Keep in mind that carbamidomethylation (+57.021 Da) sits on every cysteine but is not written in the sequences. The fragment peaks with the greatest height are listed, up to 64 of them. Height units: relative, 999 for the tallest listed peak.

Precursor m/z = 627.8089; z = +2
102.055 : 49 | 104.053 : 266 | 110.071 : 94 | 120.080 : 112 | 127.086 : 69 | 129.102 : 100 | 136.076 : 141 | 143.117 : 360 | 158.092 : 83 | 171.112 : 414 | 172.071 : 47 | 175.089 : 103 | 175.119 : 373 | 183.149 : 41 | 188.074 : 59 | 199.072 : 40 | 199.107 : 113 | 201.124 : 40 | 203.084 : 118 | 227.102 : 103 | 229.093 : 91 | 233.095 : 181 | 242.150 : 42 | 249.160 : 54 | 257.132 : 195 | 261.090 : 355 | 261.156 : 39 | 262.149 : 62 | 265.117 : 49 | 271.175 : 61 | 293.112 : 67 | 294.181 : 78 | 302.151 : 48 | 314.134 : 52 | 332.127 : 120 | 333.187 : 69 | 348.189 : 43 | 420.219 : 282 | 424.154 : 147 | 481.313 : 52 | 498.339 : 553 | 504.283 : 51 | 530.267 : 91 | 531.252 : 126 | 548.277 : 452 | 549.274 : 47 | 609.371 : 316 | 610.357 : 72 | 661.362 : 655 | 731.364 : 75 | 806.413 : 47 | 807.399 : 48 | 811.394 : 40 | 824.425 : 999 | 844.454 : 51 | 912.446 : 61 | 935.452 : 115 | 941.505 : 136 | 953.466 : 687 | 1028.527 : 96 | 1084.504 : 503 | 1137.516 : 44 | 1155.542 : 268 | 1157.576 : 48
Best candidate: VAMEYLQSASR
Confidence in the match: very high, 99%
Mods: none | Residues whose order the peaks leave open: none
Annotated peaks:
ion	m/z
imm(E)	102.055
imm(M)	104.053
imm(Y)	136.076
a2	143.117
y1-17	158.092
b2	171.112
internal-AM-28	175.089
y1	175.119
internal-AM	203.084
internal-ME-28	233.095
internal-LQ	242.150
internal-ME	261.090
y2	262.149
internal-EY-28	265.117
internal-EY	293.112
b3	302.151
internal-AME	332.127
y3	333.187
y4	420.219
internal-MEY	424.154
y5-18	530.267
y5-17	531.252
y5	548.277
y6	661.362
y7-18	806.413
y7-17	807.399
y7	824.425
y8-18	935.452
y8	953.466
y9	1084.504
y10	1155.542

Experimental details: Fragmentation was done with HCD. Sample: chemically synthesised peptides.